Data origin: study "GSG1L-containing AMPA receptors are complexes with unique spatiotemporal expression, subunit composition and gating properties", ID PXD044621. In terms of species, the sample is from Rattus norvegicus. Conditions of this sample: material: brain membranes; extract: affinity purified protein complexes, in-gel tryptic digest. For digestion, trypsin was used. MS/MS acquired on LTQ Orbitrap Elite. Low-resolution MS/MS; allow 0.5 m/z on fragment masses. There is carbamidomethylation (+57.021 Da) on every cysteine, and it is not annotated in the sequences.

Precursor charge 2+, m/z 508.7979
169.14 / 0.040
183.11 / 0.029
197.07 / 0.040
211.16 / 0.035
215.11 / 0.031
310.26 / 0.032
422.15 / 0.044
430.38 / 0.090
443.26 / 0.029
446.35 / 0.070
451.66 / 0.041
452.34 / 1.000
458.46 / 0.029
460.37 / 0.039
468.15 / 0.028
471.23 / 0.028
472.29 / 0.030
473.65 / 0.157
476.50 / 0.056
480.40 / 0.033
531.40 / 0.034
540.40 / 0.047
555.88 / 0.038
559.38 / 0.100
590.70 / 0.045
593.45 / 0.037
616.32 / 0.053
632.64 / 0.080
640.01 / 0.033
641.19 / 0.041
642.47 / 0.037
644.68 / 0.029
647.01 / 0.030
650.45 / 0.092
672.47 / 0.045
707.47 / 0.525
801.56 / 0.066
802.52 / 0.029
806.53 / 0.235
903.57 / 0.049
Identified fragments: 446.35 [y4]; 593.45 [y5]; 650.45 [y6]; 707.47 [y7]; 806.53 [y8]; 903.57 [y9]; 452.34 [y9++]; 211.16 [b2]; 310.26 [b3]; 642.47 [b7]
Top candidate: IPVGGFAVTR
Probability: 0.99
Formula: C47H77N13O12
Explained intensity: 60%
Backbone bonds with an ion: 7 of 9
Organism: Rattus norvegicus
Order not shown by the fragments: V8-R10